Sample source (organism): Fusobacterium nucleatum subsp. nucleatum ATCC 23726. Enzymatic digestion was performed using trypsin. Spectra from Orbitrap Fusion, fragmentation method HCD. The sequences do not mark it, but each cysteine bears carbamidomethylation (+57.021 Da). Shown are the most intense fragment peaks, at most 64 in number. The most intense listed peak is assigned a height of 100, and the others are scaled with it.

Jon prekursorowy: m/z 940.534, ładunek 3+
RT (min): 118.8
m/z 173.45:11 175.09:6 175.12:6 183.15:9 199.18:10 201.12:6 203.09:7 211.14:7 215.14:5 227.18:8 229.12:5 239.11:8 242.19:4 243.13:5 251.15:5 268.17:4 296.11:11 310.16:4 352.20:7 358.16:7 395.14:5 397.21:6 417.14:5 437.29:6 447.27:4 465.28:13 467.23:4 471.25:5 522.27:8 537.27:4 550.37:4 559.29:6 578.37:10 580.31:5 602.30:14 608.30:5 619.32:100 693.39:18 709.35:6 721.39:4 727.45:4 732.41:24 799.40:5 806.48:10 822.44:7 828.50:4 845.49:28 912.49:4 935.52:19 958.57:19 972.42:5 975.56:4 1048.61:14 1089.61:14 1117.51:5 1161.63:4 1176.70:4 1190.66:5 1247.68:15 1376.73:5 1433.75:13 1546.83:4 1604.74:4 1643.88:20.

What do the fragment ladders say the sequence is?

Precursor record: m/z 940.534 | charge 3+ | neutral mass 2818.580 Da.

y ions: C-terminus first, starting mass water plus a proton (19.018):
y1 175.12: +156.10 = R
y? 522.27: +347.15 = an unassigned stretch
y? 619.32: +97.05 = P
y? 732.41: +113.09 = L/I
y? 845.49: +113.08 = L/I
y? 958.57: +113.08 = L/I
y? 1089.61: +131.04 = M
y? 1190.66: +101.05 = T
y? 1247.68: +57.02 = G
y? 1376.73: +129.05 = E
y? 1433.75: +57.02 = G
y? 1546.83: +113.08 = L/I
y? 1643.88: +97.05 = P
Between the last y ion and the whole peptide (MH+): 1175.71 = an unassigned stretch

Take a proton (1.007) as the start and read the b series from the N-terminus:
b2 227.18: +226.17 = perhaps L/I + L/I
b4 465.28: +238.10 = a gap that may be H + T (this step gives no order)
b5 578.37: +113.09 = L/I
b6 693.39: +115.02 = D
b7 806.48: +113.09 = L/I
b8 935.52: +129.04 = E
b9 1048.61: +113.09 = L/I
b10 1176.70: +128.09 = K

Partial sequence: [226.17][238.10]LDLELKPLGEGTMLLLP[347.15]R. L stands for leucine or isoleucine, which have the same mass.

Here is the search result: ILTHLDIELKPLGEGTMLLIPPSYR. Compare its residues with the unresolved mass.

226.17 Da is IL, whose residues add up to 226.168.
238.10 Da is TH, whose residues add up to 238.107.
347.15 Da is PSY, whose residues add up to 347.148.
Whole peptide: calculated 2818.567 Da, measured 2818.580.

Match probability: 99%
Annotated peaks:
  619.32 y(5)
  845.49 y(7)
  732.41 y(6)
  1643.88 y(15)
  958.57 y(8)
  935.52 b(8)
  693.39 b(6)
  1247.68 y(11)
  602.30 y(5)-NH3
  1048.61 b(9)
  1089.61 y(9)
  465.28 b(4)
  1433.75 y(13)
  578.37 b(5)
  199.18 a(2)
  806.48 b(7)
  183.15 int. PL-CO
  227.18 b(2)
  522.27 y(4)
  239.11 int. TH
  822.44 y(15)++
  211.14 int. PL
  358.16 int. DIE
  352.20 int. LTH
  397.21 int. PLGE
  201.12 int. LD-CO
  175.12 y(1)
  437.29 a(4)
  1190.66 y(10)
  471.25 int. LDIE
  243.13 int. IE
  1376.73 y(12)
  229.12 int. LD
  251.15 int. HL
  215.14 int. LT
  1176.70 b(10)
  310.16 y(5)++
  550.37 a(5)
  268.17 int. PLG
  467.23 int. THLD
  447.27 b(4)-H2O
  1546.83 y(14)
  242.19 int. LK